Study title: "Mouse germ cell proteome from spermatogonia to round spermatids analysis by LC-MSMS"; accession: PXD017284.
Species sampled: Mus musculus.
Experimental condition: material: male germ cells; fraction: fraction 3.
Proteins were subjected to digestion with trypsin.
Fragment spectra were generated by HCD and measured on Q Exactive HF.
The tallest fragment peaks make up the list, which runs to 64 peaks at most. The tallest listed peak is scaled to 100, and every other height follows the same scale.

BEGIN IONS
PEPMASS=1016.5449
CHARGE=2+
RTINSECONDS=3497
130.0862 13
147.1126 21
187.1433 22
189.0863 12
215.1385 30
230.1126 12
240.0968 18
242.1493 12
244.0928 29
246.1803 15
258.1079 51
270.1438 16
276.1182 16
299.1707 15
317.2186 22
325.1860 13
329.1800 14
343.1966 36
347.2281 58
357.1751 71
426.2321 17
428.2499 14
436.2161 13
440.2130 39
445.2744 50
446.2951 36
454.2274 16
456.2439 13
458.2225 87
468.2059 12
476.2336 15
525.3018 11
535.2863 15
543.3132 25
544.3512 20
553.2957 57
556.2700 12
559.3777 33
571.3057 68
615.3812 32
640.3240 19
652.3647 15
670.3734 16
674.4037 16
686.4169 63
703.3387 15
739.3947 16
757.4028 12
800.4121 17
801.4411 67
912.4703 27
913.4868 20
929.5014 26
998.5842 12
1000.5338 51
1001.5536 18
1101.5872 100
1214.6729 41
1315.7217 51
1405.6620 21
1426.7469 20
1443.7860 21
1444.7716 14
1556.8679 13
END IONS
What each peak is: {"y_1-NH3": 130.0862, "y_1": 147.1126, "internal-TL-CO": 187.1433, "b_2": 189.0863, "internal-TL": 215.1385, "internal-QT": 230.1126, "internal-LQ": 242.1493, "internal-QN[Deamidated]": 244.0928, "y_2": 246.1803, "b_3-H2O": 258.1079, "b_3": 276.1182, "internal-AVQ": 299.1707, "y_3": 317.2186, "internal-TLQ-H2O": 325.1860, "internal-TLQ": 343.1966, "b_4-H2O": 357.1751, "y_4-NH3": 428.2499, "y_4": 445.2744, "b_5-H2O": 458.2225, "b_5": 476.2336, "b_6-H2O": 571.3057, "y_6": 615.3812, "y_7": 686.4169, "b_8-H2O": 800.4121, "y_8": 801.4411, "y_9-NH3": 912.4703, "b_9-H2O": 913.4868, "y_9": 929.5014, "y_10": 1000.5338, "y_11": 1101.5872, "y_12": 1214.6729, "y_13": 1315.7217, "y_14-NH3": 1426.7469, "y_14": 1443.7860, "y_15": 1556.8679}
Candidate: TSSVTLQTITAQN[Deamidated]AAVQAVK (almost certain, 99%)
Mods: deamidation on N13
Mass error: -4.7 ppm
Share of listed intensity explained: 66%
Source protein: MICOS complex subunit Mic60 (Immt, Q8CAQ8)
Location: 230-249
Precursor neutral mass: 2031.075 Da
Order taken from the database: T1-S2, V4-T5, A15-V16